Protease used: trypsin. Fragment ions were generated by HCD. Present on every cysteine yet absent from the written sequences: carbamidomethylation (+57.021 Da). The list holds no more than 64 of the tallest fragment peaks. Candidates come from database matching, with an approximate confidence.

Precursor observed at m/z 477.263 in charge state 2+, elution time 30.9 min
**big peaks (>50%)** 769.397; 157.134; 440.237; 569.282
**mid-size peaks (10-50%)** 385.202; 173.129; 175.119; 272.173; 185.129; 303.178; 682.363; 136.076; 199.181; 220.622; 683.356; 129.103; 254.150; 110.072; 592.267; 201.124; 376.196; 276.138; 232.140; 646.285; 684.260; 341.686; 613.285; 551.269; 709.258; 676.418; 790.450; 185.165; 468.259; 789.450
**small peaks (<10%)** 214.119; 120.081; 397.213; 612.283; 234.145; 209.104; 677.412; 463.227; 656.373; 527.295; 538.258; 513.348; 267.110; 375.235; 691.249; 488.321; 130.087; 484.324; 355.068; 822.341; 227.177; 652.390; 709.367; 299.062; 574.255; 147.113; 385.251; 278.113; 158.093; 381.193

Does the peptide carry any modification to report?
Yes. Mods: deamidation on Q5.

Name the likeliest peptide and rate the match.
* ALSLQ(deam)HAGR (high)

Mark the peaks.
m/z 175.119: y1
m/z 232.140: y2
m/z 303.178: y3
m/z 440.237: y4
m/z 220.622: y4++
m/z 569.282: y5
m/z 682.363: y6
m/z 341.686: y6++
m/z 769.397: y7
m/z 385.202: y7++
m/z 185.129: b2
m/z 158.093: y1-NH3
m/z 376.196: y7-H2O++
m/z 254.150: b3-H2O
m/z 157.134: a2
m/z 468.259: prec-H2O++
m/z 173.129: internal LS-CO
m/z 201.124: internal LS
m/z 209.104: internal HA
m/z 267.110: internal Q(deam)H
m/z 110.072: imm H

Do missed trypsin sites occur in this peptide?
Missed sites: 0.

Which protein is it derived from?
Alsin (ALS2, Q96Q42), residues 922 to 930.